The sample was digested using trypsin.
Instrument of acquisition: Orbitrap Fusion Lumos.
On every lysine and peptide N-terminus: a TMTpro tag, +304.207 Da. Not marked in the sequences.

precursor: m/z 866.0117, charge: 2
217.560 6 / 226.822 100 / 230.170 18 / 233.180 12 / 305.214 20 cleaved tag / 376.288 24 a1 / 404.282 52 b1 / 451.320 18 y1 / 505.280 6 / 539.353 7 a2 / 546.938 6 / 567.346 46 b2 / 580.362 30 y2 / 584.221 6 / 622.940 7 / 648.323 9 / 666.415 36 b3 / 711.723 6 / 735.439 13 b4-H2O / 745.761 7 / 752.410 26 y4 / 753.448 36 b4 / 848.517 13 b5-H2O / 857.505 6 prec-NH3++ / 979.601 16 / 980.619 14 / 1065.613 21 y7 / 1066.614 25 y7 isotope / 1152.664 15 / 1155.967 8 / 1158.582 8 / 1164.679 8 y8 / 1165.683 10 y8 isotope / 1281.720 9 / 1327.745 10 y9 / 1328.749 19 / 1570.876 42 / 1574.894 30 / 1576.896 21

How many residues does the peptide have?
Length: 10 residues.

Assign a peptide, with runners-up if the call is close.
VYVSILGDEK [0.99]

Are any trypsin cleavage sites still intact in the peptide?
No site was missed.

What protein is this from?
Ribosome-binding factor A (rbfA, Q6MMS5), residues 53 to 62.

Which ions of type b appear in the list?
b1, b2, b3 and b4.